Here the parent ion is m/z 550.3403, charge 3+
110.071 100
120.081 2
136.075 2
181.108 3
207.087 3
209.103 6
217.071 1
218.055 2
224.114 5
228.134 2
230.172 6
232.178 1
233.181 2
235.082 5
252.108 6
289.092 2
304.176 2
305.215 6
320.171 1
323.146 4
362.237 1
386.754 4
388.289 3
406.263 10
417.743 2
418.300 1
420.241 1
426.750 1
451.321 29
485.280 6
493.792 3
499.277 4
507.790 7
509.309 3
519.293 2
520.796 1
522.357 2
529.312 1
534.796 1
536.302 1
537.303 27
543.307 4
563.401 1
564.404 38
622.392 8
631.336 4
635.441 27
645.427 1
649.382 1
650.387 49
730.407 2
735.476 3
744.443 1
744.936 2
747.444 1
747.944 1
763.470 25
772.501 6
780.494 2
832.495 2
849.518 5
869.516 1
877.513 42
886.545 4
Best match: [TMTpro]-TMLINHALK[TMTpro]
Conf.: firm, 99%
PTMs: a TMTpro tag on the N-terminus and a TMTpro tag on K9; Chemical formula: C62[13C]14H131N15[15N]4O18S; Monoisotopic mass: 1647.9991 Da; Error: -0.0 ppm; Explained intensity: 85%; Backbone bonds with an ion: 8 of 8; Protein match: Origin recognition complex subunit 4 (ORC4, O43929); Residues: 74-82; Protein's organism: Homo sapiens; Neutral mass: 1647.999 Da
Annotation: 110.071 = imm. H, 181.108 = internal-HA-CO, 209.103 = internal-HA, 224.114 = internal-NH-CO, 228.134 = internal-IN, 252.108 = internal-NH, 305.215 = tag ion, 323.146 = internal-NHA, 386.754 = y4++, 406.263 = b1, 451.321 = y1, 499.277 = b6-NH3++, 507.790 = b6++, 509.309 = a2, 519.293 = b2-H2O, 534.796 = b7-NH3++, 537.303 = b2, 543.307 = b7++, 564.404 = y2, 622.392 = a3, 635.441 = y3, 650.387 = b3, 735.476 = a4, 763.470 = b4, 772.501 = y4, 849.518 = a5, 869.516 = y5-NH3, 877.513 = b5, 886.545 = y5

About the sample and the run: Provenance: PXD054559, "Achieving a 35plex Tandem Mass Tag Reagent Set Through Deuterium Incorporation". The biological material was derived from Homo sapiens. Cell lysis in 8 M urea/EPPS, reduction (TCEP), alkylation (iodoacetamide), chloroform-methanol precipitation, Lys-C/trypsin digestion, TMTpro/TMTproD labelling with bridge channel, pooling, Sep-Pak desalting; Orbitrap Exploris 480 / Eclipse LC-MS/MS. Conditions of this sample: material: cells. Digested with trypsin. Method used for fragmentation: HCD.